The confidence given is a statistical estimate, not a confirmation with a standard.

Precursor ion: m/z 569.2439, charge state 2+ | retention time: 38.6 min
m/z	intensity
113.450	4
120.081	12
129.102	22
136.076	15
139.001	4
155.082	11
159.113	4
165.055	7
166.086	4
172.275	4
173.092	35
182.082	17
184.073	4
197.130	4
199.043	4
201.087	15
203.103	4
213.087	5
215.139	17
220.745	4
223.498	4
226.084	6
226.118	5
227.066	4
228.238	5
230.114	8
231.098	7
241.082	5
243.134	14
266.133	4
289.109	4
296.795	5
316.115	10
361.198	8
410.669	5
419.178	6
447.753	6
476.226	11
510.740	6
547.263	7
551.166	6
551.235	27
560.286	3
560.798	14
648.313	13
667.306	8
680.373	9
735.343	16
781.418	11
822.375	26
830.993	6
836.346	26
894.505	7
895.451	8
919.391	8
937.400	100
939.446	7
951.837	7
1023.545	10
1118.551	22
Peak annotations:
ion	m/z
a2+	173.092
b2+	201.087
b3+	316.115
y2+	361.198
y3+	476.226
y4+	547.263
y5+	648.313
y6+	735.343
y7+	822.375
y8-H2O+	919.391
y8+	937.400
First choice: AEDSSTADRW (confidence 0.99)
Formula: C46H68N14O20; Monoisotopic mass: 1136.4734 Da; Precursor error: -0.2 ppm; Share of listed intensity explained: 38%; Backbone bonds with an ion: 7 of 9; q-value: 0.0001; Protein match: N-terminal kinase-like protein (SCYL1, Q96KG9); Position in protein: 635-644; Protein's organism: Homo sapiens; Observed mass: 1136.473 Da

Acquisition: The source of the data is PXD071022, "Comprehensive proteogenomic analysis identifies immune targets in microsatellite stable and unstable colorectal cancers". The specimen is from Homo sapiens. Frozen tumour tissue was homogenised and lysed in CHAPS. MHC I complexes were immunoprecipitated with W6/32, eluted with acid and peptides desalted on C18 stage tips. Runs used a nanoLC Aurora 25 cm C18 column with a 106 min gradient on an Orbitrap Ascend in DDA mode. Recorded for this sample: material: primary tumor tissue (sigmoid colon); clinical group: colon adenocarcinoma; extract: HLA class I peptides (W6/32 immunoprecipitation). Protease digestion: not performed. Source instrument: Orbitrap Ascend.